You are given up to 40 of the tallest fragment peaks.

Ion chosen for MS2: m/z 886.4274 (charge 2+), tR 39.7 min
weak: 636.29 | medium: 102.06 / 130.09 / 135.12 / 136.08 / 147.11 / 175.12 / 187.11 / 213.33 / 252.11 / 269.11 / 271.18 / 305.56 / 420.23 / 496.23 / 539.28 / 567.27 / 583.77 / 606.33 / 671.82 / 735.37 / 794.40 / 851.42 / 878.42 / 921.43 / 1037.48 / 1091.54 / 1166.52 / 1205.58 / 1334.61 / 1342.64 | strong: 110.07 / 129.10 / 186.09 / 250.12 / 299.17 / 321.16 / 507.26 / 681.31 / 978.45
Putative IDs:
* ANLMHNLGGEEVSVACK (confidence 99%)
Molecular formula: C73H122N22O25S2
Source protein: Alpha-2-HS-glycoprotein (Ahsg, P29699)
Protein positions: 232-248
Taxon: Mus musculus
Neutral mass: 1770.840 Da
Stretches of unproven order: A1-N2, G9-E10
Peaks accounted for: 102.06 is imm. E; 110.07 is imm. H; 129.10 is y1-H2O; 130.09 is y1-NH3; 147.11 is y1; 186.09 is b2; 187.11 is int(VS); 250.12 is y2; 252.11 is int(HN); 269.11 is int(MH); 271.18 is a3; 299.17 is b3; 321.16 is y3; 420.23 is y4; 496.23 is int(NLMH); 507.26 is y5; 539.28 is a5; 567.27 is b5; 583.77 is b11++; 606.33 is y6; 671.82 is y13++; 681.31 is b6; 735.37 is y7; 794.40 is b7; 851.42 is b8; 921.43 is y9; 978.45 is y10; 1037.48 is b10; 1091.54 is y11; 1166.52 is b11; 1205.58 is y12; 1334.61 is b13-H2O; 1342.64 is y13

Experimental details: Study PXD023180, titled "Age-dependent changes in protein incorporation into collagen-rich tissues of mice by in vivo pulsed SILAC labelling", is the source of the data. Sampled organism(s): Mus musculus. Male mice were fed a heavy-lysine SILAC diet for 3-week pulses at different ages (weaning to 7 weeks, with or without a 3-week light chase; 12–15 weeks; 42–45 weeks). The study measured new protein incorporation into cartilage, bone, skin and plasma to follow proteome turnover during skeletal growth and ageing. Recorded for this sample: treatment: pulsed SILAC heavy lysine diet. The proteins underwent trypsin digestion. Which fragmentation method? HCD.